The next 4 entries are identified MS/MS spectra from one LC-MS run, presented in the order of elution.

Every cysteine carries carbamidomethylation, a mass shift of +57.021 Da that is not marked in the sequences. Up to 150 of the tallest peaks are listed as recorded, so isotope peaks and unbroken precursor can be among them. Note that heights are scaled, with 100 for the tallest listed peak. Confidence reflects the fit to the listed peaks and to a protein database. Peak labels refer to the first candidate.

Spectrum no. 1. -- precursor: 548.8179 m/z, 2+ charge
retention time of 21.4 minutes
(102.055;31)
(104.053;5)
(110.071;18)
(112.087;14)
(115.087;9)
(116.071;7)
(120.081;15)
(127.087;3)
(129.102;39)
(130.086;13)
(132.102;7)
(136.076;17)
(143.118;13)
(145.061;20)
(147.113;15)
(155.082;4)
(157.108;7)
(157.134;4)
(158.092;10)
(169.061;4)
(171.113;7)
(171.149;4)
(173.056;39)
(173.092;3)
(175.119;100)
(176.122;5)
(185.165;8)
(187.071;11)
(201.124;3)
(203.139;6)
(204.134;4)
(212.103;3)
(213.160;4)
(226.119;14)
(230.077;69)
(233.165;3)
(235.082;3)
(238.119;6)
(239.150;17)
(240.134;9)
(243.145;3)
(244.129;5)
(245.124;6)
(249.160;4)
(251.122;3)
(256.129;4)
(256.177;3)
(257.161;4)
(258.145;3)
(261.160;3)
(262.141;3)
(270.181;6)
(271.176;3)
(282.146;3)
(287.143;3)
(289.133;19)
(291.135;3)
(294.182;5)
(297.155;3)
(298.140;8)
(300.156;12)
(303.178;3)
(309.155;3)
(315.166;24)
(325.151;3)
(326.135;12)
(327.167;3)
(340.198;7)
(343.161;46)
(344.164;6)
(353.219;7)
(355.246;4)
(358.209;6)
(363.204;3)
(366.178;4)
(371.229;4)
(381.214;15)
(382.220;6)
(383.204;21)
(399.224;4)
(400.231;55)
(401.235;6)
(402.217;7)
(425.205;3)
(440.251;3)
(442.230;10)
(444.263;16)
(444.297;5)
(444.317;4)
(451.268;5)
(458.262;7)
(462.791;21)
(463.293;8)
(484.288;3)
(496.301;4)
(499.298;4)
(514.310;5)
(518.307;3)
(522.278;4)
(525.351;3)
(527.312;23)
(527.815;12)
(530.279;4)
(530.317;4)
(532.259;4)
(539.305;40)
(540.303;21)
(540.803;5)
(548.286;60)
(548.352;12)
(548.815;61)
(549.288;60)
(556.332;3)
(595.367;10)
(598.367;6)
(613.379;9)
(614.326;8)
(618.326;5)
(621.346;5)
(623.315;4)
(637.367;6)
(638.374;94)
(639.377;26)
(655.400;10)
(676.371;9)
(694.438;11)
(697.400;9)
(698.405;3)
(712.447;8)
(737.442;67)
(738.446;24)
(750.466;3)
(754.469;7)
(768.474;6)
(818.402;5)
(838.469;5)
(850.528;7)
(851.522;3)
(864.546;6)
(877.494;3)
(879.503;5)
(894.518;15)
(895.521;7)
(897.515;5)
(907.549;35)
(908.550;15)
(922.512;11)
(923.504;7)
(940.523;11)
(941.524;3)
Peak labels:
y1 +R 175.119
y2 +Q 303.178
y3 +P 400.231
y4 +R 556.332
y5 +V 655.400
y6 +V 754.469
y8^2 +GL 462.791
b1 +[Carbamyl]-E 173.056
b2 +G 230.077
b3 +L 343.161
b4 +V 442.230
b6 +VR 697.400
b8 +PQ 922.512
y1-18 157.108
y1-17 158.092
y3-18 382.220
y3-17 383.204
y4-17 539.305
y5-17 638.374
y6-17 737.442
y7-17 850.528
y8-17 907.549
b3-18 325.151
b6-18^2 340.198
a1 145.061
a3 315.166
a8 894.518
parent^2 548.815
int. GL-28 143.118
int. GL 171.113
int. LV-28 185.165
int. LV 213.160
int. PQ 226.119
int. VR 256.177
int. GLV 270.181
int. VVR 355.246
imm. E 102.055
imm. R-17 112.087
y1 13C 176.122
b3 13C 344.164
y3 13C 401.235
y8^2 13C 463.293
y4-17 13C 540.303
y5-17 13C 639.377
b6 13C 698.405
y6-17 13C 738.446
a8 13C 895.521
y8-17 13C 908.550
Sequence: [Carbamyl]-EGLVVRPQR, 0.99
Modified residues: carbamylation on the N-terminus
Formula: C46H81N17O14
Protein: Small ribosomal subunit protein mS26 (MRPS26, Q9BYN8)
Precursor neutral mass: 1095.621 Da

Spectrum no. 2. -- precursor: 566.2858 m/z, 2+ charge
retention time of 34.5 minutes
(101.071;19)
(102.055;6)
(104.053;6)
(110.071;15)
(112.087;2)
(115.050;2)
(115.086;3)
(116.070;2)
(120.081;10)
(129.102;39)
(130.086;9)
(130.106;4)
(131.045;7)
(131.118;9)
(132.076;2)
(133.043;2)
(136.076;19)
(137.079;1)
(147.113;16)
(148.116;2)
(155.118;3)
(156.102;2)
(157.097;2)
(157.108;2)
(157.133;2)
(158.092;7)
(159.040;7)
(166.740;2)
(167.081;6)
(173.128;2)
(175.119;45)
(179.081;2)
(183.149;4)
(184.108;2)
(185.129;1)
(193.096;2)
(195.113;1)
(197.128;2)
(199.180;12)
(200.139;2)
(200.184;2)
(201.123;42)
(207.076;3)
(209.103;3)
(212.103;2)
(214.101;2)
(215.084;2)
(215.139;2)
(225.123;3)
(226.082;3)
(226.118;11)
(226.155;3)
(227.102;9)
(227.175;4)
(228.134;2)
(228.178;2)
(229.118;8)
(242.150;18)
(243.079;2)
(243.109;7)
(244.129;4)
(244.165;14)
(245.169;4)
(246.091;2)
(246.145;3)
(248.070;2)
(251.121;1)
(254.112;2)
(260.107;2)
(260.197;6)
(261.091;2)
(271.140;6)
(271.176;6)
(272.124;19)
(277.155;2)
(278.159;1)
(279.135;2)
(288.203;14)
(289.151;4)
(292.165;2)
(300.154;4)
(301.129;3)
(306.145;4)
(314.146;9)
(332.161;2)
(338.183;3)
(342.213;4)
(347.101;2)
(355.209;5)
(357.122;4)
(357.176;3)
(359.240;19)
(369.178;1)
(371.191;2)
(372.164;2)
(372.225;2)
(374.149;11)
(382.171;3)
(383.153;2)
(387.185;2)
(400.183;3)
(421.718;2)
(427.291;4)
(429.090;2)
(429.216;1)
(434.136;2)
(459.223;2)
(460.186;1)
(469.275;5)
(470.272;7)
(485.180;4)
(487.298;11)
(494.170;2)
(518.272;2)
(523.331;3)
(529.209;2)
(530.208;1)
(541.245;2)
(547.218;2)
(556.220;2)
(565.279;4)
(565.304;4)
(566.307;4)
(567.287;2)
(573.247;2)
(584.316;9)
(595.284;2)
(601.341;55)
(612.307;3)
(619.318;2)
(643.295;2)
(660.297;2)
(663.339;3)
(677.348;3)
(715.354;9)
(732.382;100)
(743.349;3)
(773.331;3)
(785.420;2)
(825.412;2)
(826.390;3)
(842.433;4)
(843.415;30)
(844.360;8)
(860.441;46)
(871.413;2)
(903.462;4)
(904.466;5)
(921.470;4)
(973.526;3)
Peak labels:
y1 +R 175.119
y2 +L 288.203
y3 +A 359.240
y4 +Q 487.298
y5 +N 601.341
y6 +M 732.382
y7 +Q 860.441
y8 +L 973.526
b1 +[Carbamyl]-D 159.040
b2 +L 272.124
b3 +Q 400.183
b6 +MNQ 773.331
b7 +A 844.360
y1-18 157.108
y1-17 158.092
y2-17 271.176
y3-17 342.213
y4-17 470.272
y5-17 584.316
y6-17 715.354
y7-17 843.415
b2-18 254.112
b3-18 382.171
b3-17 383.153
a1 131.045
a2 244.129
int. AL-28 157.133
int. AL 185.129
int. LQ 242.150
int. NQ 243.109
int. MN 246.091
int. QM 260.107
int. NQA 314.146
int. QMN 374.149
imm. Q 101.071
imm. M 104.053
imm. R-17 112.087
Sequence: [Carbamyl]-DLQMNQALR, 0.99
Modified residues: carbamylation on the N-terminus
Formula: C45H78N16O16S
Protein: TRAF3-interacting JNK-activating modulator (TRAF3IP3, Q9Y228)
Precursor neutral mass: 1130.557 Da

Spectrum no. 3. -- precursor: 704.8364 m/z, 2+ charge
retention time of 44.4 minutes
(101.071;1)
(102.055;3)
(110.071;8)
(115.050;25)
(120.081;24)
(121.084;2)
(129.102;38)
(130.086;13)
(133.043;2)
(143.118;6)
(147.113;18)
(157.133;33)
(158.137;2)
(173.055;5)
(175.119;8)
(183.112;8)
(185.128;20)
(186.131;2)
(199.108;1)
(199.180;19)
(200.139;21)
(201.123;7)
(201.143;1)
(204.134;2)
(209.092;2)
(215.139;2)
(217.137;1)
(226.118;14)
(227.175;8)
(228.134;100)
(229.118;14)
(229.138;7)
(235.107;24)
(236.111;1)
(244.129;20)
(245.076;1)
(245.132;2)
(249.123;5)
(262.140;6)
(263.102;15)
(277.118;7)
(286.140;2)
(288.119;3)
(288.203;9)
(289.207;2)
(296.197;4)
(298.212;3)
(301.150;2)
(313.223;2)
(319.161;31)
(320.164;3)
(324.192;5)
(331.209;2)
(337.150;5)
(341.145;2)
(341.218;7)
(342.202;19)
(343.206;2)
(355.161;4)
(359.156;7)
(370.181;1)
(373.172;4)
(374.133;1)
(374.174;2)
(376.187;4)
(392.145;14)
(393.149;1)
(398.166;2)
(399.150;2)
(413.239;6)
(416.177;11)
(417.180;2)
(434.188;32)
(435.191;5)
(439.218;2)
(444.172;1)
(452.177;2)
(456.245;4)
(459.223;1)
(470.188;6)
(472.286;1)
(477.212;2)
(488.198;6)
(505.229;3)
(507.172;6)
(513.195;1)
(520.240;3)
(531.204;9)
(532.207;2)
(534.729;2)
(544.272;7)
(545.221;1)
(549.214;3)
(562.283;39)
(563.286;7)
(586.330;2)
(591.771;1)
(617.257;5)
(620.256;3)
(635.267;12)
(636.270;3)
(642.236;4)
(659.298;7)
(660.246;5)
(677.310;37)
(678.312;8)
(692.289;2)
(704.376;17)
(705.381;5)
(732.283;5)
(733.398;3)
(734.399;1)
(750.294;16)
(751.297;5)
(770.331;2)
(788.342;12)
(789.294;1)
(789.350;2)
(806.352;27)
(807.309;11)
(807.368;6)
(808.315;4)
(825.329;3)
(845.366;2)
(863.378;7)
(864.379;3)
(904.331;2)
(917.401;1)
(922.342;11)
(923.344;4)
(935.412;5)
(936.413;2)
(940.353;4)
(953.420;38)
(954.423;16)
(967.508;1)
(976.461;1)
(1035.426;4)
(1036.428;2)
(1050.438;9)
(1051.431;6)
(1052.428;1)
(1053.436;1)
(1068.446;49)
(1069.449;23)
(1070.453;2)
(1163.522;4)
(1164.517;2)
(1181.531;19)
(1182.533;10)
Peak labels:
y1 +K 147.113
y2 +D 262.140
y3 +G 319.161
y4 +D 434.188
y5 +K 562.283
y6 +D 677.310
y7 +E 806.352
y8 +F 953.420
y8^2 477.212
y9 +D 1068.446
y9^2 534.729
y10 +L 1181.531
b1 +[Carbamyl]-A 115.050
b2 +L 228.134
b3 +L 341.218
b4 +D 456.245
y1-18 129.102
y1-17 130.086
y2-18 244.129
y3-18 301.150
y4-18 416.177
y5-18 544.272
y6-18 659.298
y7-18 788.342
y8-18 935.412
y9-18 1050.438
y10-18 1163.522
a2 200.139
a3 313.223
int. DG 173.055
int. LL-28 199.180
int. LD-28 201.123
int. LL 227.175
int. LD 229.118
int. DF-28 235.107
int. ED 245.076
int. FE-28 249.123
int. DF 263.102
int. FE 277.118
int. LLD 342.202
int. EDK-18 355.161
int. DKD 359.156
int. EDK 373.172
int. DFE-18 374.133
int. LDF 376.187
int. DFE 392.145
int. EDKD 488.198
int. LDFE 505.229
int. DFED 507.172
int. FEDK 520.240
imm. E 102.055
imm. F 120.081
imm. F 13C 121.084
a2 13C 201.143
b2 13C 229.138
int. DF-28 13C 236.111
y2-18 13C 245.132
y3 13C 320.164
int. LLD 13C 343.206
int. DFE 13C 393.149
y4-18 13C 417.180
y4 13C 435.191
y5 13C 563.286
y6 13C 678.312
y7-18 13C 789.350
y8-18 13C 936.413
y8 13C 954.423
y9 13C 1069.449
y9 13C2 1070.453
y10-18 13C 1164.517
y10 13C 1182.533
Sequence: [Carbamyl]-ALLDFEDKDGDK, 0.99
Modified residues: carbamylation on the N-terminus
Formula: C60H93N15O24
Protein: Major vault protein (MVP, Q14764)
Precursor neutral mass: 1407.658 Da

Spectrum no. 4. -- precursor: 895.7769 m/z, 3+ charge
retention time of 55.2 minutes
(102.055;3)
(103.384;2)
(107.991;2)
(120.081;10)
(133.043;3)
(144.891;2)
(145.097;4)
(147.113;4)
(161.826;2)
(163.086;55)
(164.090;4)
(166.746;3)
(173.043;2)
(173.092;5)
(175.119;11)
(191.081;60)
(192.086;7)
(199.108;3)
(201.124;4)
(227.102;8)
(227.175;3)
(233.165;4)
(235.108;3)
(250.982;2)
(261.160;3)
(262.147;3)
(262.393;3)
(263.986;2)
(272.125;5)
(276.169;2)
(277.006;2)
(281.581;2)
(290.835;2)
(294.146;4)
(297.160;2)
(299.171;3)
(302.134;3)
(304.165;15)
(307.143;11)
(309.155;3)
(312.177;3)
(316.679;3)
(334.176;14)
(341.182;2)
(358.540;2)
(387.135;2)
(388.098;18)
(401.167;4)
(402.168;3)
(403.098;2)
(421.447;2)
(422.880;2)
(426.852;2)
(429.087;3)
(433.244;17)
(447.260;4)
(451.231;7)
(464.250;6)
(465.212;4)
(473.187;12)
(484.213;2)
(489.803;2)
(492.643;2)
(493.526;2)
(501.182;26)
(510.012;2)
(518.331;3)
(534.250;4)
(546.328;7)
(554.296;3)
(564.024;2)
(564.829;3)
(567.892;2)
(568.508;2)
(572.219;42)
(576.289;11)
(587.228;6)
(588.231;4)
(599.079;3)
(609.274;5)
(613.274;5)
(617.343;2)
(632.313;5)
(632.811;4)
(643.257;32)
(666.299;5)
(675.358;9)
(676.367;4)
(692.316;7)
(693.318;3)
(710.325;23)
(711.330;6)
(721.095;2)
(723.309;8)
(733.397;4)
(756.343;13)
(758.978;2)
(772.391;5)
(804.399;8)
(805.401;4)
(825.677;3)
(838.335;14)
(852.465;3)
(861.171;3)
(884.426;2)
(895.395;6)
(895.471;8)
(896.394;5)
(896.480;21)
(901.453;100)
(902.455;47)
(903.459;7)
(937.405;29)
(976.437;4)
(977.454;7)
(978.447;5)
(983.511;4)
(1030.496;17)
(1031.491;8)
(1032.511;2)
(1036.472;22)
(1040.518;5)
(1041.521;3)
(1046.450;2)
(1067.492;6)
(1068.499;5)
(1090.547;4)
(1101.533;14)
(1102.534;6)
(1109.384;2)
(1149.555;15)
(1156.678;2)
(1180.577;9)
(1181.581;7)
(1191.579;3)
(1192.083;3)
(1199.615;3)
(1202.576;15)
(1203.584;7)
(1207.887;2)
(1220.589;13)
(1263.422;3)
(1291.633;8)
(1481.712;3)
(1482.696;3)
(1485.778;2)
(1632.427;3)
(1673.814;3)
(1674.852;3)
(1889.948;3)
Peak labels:
y1 +R 175.119
y2 +H 312.177
y4 +TY 576.289
y5 +V 675.358
y6 +E 804.399
y7 +P 901.453
y7^2 451.231
y8 +E 1030.496
y9 +A 1101.533
y10 +T 1202.576
y20^2 1191.579
b1 +[Carbamyl]-F 191.081
b2 +I 304.165
y7-17 884.426
a1 163.086
a2 276.169
int. TAE 302.134
int. PPN 309.155
int. PPNYH 609.274
int. PNYHT 613.274
int. PPNYHT 710.325
imm. E 102.055
imm. F 120.081
a1 13C 164.090
b1 13C 192.086
y5 13C 676.367
int. PPNYHT 13C 711.330
y6 13C 805.401
y7 13C 902.455
y7 13C2 903.459
y8 13C 1031.491
y9 13C 1102.534
y20^2 13C 1192.083
y10 13C 1203.584
Sequence: [Carbamyl]-FIPPNYHTPPYLTAEPEVTYHR, 0.99
Modified residues: carbamylation on the N-terminus
Formula: C126H177N31O35
Protein: [Pyruvate dehydrogenase [acetyl-transferring]]-phosphatase 1, mitochondrial (PDP1, Q9P0J1)
Precursor neutral mass: 2684.309 Da

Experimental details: This one is from Homo sapiens. Sample conditions: clinical group: histologically normal; time: adult; material: CD4+ T cells; extract: basic reversed-phase peptide fractionation; method: basic reversed-phase fractionation, LTQ Orbitrap Velos; fraction: 17. enzyme=trypsin. Frag. method: HCD.